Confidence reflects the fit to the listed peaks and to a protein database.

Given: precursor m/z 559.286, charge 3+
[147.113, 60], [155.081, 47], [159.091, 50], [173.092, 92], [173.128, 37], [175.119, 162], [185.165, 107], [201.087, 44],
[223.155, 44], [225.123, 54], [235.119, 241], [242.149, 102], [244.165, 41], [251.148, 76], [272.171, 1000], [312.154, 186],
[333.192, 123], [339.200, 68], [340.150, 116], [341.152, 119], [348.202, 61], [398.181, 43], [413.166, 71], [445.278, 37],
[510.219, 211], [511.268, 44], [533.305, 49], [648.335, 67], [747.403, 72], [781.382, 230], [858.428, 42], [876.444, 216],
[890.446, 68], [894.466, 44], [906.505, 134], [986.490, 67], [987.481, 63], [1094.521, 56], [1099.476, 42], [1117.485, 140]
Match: EAALYPHLPPEADPR, 0.90
Formula: C76H114N20O23
Monoisotopic mass: 1674.8366 Da
Explained intensity: 44%
Cleavages seen: 5 of 14
Protein match: Sequestosome-1 (SQSTM1, Q13501)
Species: Homo sapiens
Neutral mass: 1674.836 Da
Peaks accounted for:
[147.113, 60] <unassigned>, [155.081, 47] <unassigned>, [159.091, 50] <unassigned>, [173.092, 92] <a2>, [173.128, 37] <unassigned>, [175.119, 162] <y1>, [185.165, 107] <unassigned>, [201.087, 44] <b2>,
[223.155, 44] <unassigned>, [225.123, 54] <unassigned>, [235.119, 241] <unassigned>, [242.149, 102] <unassigned>, [244.165, 41] <unassigned>, [251.148, 76] <unassigned>, [272.171, 1000] <y2>, [312.154, 186] <unassigned>,
[333.192, 123] <unassigned>, [339.200, 68] <unassigned>, [340.150, 116] <unassigned>, [341.152, 119] <unassigned>, [348.202, 61] <int PHL>, [398.181, 43] <int YPH>, [413.166, 71] <int PEAD>, [445.278, 37] <unassigned>,
[510.219, 211] <int PPEAD>, [511.268, 44] <int LYPH>, [533.305, 49] <unassigned>, [648.335, 67] <unassigned>, [747.403, 72] <unassigned>, [781.382, 230] <y7>, [858.428, 42] <unassigned>, [876.444, 216] <unassigned>,
[890.446, 68] <unassigned>, [894.466, 44] <y8>, [906.505, 134] <unassigned>, [986.490, 67] <unassigned>, [987.481, 63] <unassigned>, [1094.521, 56] <unassigned>, [1099.476, 42] <unassigned>, [1117.485, 140] <unassigned>

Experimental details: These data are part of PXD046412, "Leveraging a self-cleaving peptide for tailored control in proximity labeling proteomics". Organism of origin: Homo sapiens. Recorded for this sample: material: cells; extract: streptavidin pull-down of biotinylated proteins. Protein cleavage by trypsin. The instrument in this experiment was Q Exactive HF. The software merged each recognised isotope cluster into one peak at charge 1.